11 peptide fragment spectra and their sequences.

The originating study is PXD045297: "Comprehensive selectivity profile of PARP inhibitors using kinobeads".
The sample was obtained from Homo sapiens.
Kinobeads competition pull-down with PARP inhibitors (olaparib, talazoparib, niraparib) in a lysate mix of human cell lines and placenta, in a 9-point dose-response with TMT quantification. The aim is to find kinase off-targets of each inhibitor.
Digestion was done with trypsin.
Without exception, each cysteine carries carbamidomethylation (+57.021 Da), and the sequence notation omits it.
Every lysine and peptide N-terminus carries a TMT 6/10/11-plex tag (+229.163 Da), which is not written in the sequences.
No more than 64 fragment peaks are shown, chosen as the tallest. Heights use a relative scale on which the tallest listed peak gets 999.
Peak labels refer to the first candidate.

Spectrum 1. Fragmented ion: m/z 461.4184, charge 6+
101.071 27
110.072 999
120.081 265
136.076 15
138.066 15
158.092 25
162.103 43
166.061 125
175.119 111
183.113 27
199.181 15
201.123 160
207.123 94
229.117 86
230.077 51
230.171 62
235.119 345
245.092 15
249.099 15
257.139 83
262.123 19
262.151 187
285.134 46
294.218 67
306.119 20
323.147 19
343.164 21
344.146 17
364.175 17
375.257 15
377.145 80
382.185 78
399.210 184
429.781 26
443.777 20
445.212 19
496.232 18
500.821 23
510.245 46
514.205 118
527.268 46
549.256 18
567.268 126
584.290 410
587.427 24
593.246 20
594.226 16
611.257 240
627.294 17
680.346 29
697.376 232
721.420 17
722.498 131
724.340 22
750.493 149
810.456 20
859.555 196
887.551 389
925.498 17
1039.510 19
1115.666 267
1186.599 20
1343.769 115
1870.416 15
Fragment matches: 175.119 -> y1 +R | 262.151 -> y2 +S | 399.210 -> y3 +H | 527.268 -> y4 +Q | 584.290 -> y5 +G | 697.376 -> y6 +L | 810.456 -> y7 +I | 1186.599 -> y10 +FND | 587.427 -> b1 +K | 294.218 -> b1²⁺ | 750.493 -> b2 +Y | 887.551 -> b3 +H | 500.821 -> b4²⁺ +I | 1115.666 -> b5 +D | 1343.769 -> b7 +LD | 158.092 -> y1-NH3 | 382.185 -> y3-NH3 | 510.245 -> y4-NH3 | 567.268 -> y5-NH3 | 680.346 -> y6-NH3 | 722.498 -> a2 | 859.555 -> a3 | 201.123 -> internal ID-CO | 207.123 -> internal PH-CO | 229.117 -> internal ID | 230.077 -> internal ND | 235.119 -> internal PH | 257.139 -> internal HF-CO | 285.134 -> internal HF | 323.147 -> internal GQH | 343.164 -> internal NDI | 344.146 -> internal DLD | 377.145 -> internal FND | 496.232 -> internal PHFN | 514.205 -> internal HFND | 611.257 -> internal PHFND | 724.340 -> internal PHFNDI | 101.071 -> Imm-Q | 110.072 -> Imm-H | 120.081 -> Imm-F | 136.076 -> Imm-Y | 230.171 -> tag ion
Suggested sequence: KYHIDLDPHFNDILGQHSR
Reliability: 0.99
Mods: only the fixed ones; Precursor mass error: +0.3 ppm; Stretches of unproven order: L6-D7, P8-H9, F10-D12

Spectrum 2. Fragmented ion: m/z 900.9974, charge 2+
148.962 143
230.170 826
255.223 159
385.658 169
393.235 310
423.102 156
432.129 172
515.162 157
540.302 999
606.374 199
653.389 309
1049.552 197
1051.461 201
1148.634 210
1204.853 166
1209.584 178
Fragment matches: 606.374 -> y3 +ETK | 1049.552 -> y8 | 1148.634 -> y9 +V | 393.235 -> b1 +Y | 540.302 -> b2 +F | 653.389 -> b3 +L | 230.170 -> tag ion
Suggested sequence: YFLVGSNNAETK
Reliability: 0.90
Mods: only the fixed ones; Precursor mass error: -1.2 ppm; Stretches of unproven order: G5-A9, E10-K12

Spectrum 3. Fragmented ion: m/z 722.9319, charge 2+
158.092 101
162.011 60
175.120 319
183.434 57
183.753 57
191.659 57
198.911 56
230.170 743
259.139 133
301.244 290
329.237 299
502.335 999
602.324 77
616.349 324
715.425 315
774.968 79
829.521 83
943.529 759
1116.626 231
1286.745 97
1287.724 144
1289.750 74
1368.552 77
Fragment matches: 175.120 -> y1 +R | 502.335 -> y4 +ILT | 829.521 -> y7 +VLD | 1116.626 -> y10 +TGE | 329.237 -> b1 +V | 616.349 -> b4 +TGE | 715.425 -> b5 +V | 943.529 -> b7 +LD | 158.092 -> y1-NH3 | 259.139 -> y2-NH3 | 301.244 -> a1 | 230.170 -> tag ion
Suggested sequence: VTGEVLDILTR
Reliability: 0.99
Mods: only the fixed ones; Precursor mass error: -0.5 ppm; Stretches of unproven order: T2-E4, L6-D7, I8-T10

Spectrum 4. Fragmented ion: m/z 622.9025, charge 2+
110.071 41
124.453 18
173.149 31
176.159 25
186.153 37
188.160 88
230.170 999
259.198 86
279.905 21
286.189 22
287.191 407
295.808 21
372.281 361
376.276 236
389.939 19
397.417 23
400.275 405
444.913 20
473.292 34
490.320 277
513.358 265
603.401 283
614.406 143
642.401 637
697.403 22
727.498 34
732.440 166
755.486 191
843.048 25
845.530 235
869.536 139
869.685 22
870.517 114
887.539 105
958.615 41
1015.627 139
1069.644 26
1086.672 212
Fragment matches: 376.276 -> y1 +K | 490.320 -> y2 +N | 603.401 -> y3 +L | 732.440 -> y4 +E | 845.530 -> y5 +L | 958.615 -> y6 +I | 287.191 -> b1 +G | 400.275 -> b2 +I | 513.358 -> b3 +L | 642.401 -> b4 +E | 755.486 -> b5 +L | 869.536 -> b6 +N | 473.292 -> y2-NH3 | 259.198 -> a1 | 372.281 -> a2 | 614.406 -> a4 | 230.170 -> tag ion
Suggested sequence: GILELNK
Reliability: 0.99
Mods: only the fixed ones; Precursor mass error: -0.1 ppm; Stretches of unproven order: none

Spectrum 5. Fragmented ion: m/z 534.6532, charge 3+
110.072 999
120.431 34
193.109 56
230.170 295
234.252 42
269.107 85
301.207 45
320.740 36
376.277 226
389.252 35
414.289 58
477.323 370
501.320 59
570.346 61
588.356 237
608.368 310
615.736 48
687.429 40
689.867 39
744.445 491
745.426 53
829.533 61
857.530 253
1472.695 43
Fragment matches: 376.277 -> y1 +K | 477.323 -> y2 +T | 608.368 -> y3 +M | 745.426 -> y4 +H | 301.207 -> b1 +A | 414.289 -> b2 +L | 501.320 -> b3 +S | 588.356 -> b4 +S | 687.429 -> b5 +V | 744.445 -> b6 +G | 857.530 -> b7 +L | 570.346 -> b4-H2O | 829.533 -> a7 | 269.107 -> internal HM | 110.072 -> Imm-H | 230.170 -> tag ion
Suggested sequence: ALSSVGLHMTK
Reliability: 0.99
Mods: only the fixed ones; Precursor mass error: +0.1 ppm; Stretches of unproven order: none

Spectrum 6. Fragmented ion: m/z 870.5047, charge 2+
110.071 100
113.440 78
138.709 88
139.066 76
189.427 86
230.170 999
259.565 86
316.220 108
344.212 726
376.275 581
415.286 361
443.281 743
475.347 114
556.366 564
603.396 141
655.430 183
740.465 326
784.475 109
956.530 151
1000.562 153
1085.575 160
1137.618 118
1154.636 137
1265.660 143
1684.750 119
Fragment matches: 376.275 -> y1 +K | 475.347 -> y2 +V | 603.396 -> y3 +Q | 740.465 -> y4 +H | 956.530 -> y6 +SE | 1085.575 -> y7 +E | 344.212 -> b1 +N | 443.281 -> b2 +V | 556.366 -> b3 +L | 655.430 -> b4 +V | 784.475 -> b5 +E | 1000.562 -> b7 +SE | 1137.618 -> b8 +H | 1265.660 -> b9 +Q | 316.220 -> a1 | 415.286 -> a2 | 110.071 -> Imm-H | 230.170 -> tag ion
Suggested sequence: NVLVESEHQVK
Reliability: 0.99
Mods: only the fixed ones; Precursor mass error: -2.0 ppm; Stretches of unproven order: S6-E7

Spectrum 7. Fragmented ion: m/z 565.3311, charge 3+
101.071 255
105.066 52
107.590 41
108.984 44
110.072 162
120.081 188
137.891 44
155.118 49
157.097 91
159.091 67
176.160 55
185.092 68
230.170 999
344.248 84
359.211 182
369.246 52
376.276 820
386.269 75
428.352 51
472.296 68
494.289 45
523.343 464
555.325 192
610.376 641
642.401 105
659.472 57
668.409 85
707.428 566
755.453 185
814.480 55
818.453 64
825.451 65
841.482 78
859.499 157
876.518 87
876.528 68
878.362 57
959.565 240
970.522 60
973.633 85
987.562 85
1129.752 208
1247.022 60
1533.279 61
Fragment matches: 376.276 -> y1 +K | 523.343 -> y2 +F | 610.376 -> y3 +S | 707.428 -> y4 +P | 386.269 -> b1 +R | 859.499 -> b5 | 987.562 -> b6 +Q | 818.453 -> y5-NH3 | 555.325 -> b2-NH3 | 668.409 -> b3-NH3 | 841.482 -> b5-H2O | 970.522 -> b6-NH3 | 959.565 -> a6 | 157.097 -> internal PS-CO | 185.092 -> internal PS | 101.071 -> Imm-Q | 120.081 -> Imm-F | 159.091 -> Imm-W | 230.170 -> tag ion
Suggested sequence: RWLSSQPSFK
Reliability: 0.99
Mods: only the fixed ones; Precursor mass error: -0.1 ppm; Stretches of unproven order: W2-S5

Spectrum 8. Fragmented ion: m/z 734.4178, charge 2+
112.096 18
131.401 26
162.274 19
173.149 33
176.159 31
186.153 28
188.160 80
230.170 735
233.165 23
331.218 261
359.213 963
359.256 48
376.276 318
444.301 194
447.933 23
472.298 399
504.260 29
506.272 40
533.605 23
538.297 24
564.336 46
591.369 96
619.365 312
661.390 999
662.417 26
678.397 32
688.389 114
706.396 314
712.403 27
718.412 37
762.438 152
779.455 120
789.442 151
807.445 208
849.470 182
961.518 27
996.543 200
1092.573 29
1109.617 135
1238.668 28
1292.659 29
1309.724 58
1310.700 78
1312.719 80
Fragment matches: 376.276 -> y1 +K | 564.336 -> y3 +GM | 661.390 -> y4 +P | 762.438 -> y5 +T | 849.470 -> y6 +S | 996.543 -> y7 +F | 1109.617 -> y8 +I | 359.213 -> b1 +E | 472.298 -> b2 +I | 619.365 -> b3 +F | 706.396 -> b4 +S | 807.445 -> b5 +T | 961.518 -> b7 +PG | 688.389 -> b4-H2O | 331.218 -> a1 | 444.301 -> a2 | 591.369 -> a3 | 678.397 -> a4 | 779.455 -> a5 | 230.170 -> tag ion
Suggested sequence: EIFSTPGMK
Reliability: 0.99
Mods: only the fixed ones; Precursor mass error: +0.1 ppm; Stretches of unproven order: none

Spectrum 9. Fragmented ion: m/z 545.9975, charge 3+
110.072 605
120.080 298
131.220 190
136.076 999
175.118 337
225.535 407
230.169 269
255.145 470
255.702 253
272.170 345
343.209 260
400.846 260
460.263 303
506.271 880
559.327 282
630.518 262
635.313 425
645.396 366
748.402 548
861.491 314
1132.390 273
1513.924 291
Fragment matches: 175.118 -> y1 +R | 272.170 -> y2 +P | 343.209 -> y3 +A | 506.271 -> y4 +Y | 635.313 -> y5 +E | 748.402 -> y6 +L | 861.491 -> y7 +I | 255.145 -> y2-NH3 | 645.396 -> b3-NH3 | 136.076 -> Imm-Y | 230.169 -> tag ion
Suggested sequence: RIYLILEYAPR
Reliability: 0.99
Mods: only the fixed ones; Precursor mass error: -0.3 ppm; Stretches of unproven order: R1-L4

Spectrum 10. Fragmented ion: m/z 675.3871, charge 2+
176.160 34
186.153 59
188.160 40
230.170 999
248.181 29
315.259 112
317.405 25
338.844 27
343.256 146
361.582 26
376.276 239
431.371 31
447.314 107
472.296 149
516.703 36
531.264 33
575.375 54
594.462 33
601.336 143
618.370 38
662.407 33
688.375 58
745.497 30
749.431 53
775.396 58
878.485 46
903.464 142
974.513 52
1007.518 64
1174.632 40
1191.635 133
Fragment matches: 376.276 -> y1 +K | 447.314 -> y2 +A | 575.375 -> y3 +Q | 662.407 -> y4 +S | 749.431 -> y5 +S | 878.485 -> y6 +E | 1007.518 -> y7 +E | 343.256 -> b1 +L | 472.296 -> b2 +E | 601.336 -> b3 +E | 688.375 -> b4 +S | 775.396 -> b5 +S | 903.464 -> b6 +Q | 974.513 -> b7 +A | 315.259 -> a1 | 230.170 -> tag ion
Suggested sequence: LEESSQAK
Reliability: 0.99
Mods: only the fixed ones; Precursor mass error: -0.5 ppm; Stretches of unproven order: none

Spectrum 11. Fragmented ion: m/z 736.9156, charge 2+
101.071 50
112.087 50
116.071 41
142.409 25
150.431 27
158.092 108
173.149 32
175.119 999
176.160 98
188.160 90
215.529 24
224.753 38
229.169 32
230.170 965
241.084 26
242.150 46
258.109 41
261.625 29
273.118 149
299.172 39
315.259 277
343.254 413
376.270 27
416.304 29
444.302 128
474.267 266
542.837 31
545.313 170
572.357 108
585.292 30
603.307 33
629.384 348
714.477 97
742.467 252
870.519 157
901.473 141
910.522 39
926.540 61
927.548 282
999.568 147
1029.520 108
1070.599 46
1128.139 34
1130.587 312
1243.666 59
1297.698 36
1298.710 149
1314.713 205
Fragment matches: 175.119 -> y1 +R | 474.267 -> y4 +ALD | 603.307 -> y5 +E | 901.473 -> y8 +GLQ | 1029.520 -> y9 +Q | 1130.587 -> y10 +T | 343.254 -> b1 +L | 444.302 -> b2 +T | 572.357 -> b3 +Q | 629.384 -> b4 +G | 742.467 -> b5 +L | 870.519 -> b6 +Q | 999.568 -> b7 +E | 1070.599 -> b8 +A | 1298.710 -> b10 +LD | 158.092 -> y1-NH3 | 273.118 -> y2-NH3 | 585.292 -> y5-H2O | 315.259 -> a1 | 416.304 -> a2 | 242.150 -> internal LQ | 258.109 -> internal QE | 299.172 -> internal QGL | 101.071 -> Imm-Q | 112.087 -> Imm-R-NH3 | 230.170 -> tag ion
Suggested sequence: LTQGLQEALDR
Reliability: 0.99
Mods: only the fixed ones; Precursor mass error: -2.1 ppm; Stretches of unproven order: L9-D10